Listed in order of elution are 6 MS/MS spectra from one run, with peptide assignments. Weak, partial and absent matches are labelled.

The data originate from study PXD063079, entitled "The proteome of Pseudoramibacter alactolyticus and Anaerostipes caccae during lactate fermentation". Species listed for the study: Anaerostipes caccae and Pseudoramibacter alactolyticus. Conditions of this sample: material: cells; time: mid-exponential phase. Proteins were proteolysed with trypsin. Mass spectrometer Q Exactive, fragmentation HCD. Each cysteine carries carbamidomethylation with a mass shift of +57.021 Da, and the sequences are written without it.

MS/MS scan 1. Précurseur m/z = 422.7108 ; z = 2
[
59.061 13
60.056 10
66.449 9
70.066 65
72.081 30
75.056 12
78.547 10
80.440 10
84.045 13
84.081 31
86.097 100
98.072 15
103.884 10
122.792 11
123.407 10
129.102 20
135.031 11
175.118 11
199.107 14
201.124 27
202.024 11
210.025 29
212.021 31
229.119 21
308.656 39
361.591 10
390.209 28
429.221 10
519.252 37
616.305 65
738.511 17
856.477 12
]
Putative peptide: IDPETNR (70%)
What each peak is: 70.066 P immonium; 84.045 E-H2O immonium; 86.097 L/I immonium; 175.118 y1; 201.124 a2; 229.119 b2; 308.656 y5^2; 390.209 y3; 519.252 y4; 616.305 y5

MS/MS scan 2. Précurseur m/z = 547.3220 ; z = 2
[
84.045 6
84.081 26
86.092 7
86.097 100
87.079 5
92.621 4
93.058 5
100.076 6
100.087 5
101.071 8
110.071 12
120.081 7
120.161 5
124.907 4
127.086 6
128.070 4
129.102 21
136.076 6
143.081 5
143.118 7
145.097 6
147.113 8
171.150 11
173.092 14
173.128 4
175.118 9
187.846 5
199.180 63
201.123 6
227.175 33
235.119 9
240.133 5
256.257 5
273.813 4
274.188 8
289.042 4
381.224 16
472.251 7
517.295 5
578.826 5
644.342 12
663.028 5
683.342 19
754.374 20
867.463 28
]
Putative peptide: IILATSNPHK (85%)
PTMs: none; Precursor error: +0.3 ppm; Intensity explained: 67%; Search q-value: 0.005; Protein's organism: Pseudoramibacter alactolyticus
What each peak is: 84.081 K-NH3 immonium; 86.097 L/I immonium; 110.071 H immonium; 129.102 y1-H2O; 145.097 int. AT-CO; 147.113 y1; 173.092 int. AT; 199.180 a2; 227.175 b2; 235.119 int. PH; 381.224 y3; 683.342 y6; 754.374 y7; 867.463 y8

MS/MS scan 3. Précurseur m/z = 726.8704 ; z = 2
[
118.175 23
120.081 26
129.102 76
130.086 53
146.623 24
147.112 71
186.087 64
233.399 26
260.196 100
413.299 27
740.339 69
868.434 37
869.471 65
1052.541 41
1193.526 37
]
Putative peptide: ANNTAIKDYSDLK (90%)
PTMs: none; Precursor error: +0.4 ppm; Intensity explained: 74%; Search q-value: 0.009; Protein's organism: Pseudoramibacter alactolyticus
What each peak is: 129.102 y1-H2O; 130.086 y1-NH3; 147.112 y1; 186.087 b2; 260.196 y2; 740.339 y6; 868.434 y7; 1052.541 y9; 1193.526 b11

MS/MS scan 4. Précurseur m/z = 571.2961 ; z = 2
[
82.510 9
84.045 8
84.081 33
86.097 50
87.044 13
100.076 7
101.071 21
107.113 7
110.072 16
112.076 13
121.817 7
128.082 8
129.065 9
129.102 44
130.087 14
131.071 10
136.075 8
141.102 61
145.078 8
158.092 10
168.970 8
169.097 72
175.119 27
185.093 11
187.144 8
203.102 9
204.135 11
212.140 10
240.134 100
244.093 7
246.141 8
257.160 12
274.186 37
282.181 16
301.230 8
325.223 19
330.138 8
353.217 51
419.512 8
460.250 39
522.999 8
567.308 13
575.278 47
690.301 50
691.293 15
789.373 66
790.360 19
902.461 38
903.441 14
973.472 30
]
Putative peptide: no peptide assigned

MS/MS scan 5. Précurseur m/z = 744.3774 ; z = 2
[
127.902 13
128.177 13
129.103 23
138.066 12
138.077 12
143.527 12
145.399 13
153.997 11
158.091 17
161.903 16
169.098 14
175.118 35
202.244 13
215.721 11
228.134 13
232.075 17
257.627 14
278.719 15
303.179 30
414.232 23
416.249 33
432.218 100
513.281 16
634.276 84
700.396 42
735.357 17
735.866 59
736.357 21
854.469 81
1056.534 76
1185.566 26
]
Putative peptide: not identified

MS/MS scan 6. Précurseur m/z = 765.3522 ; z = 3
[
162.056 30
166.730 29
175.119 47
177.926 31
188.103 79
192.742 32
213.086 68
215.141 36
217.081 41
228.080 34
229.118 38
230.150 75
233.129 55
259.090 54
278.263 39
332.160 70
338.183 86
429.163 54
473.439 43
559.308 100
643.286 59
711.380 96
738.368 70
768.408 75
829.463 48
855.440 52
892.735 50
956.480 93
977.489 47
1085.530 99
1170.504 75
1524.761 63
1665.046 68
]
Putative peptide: no peptide assigned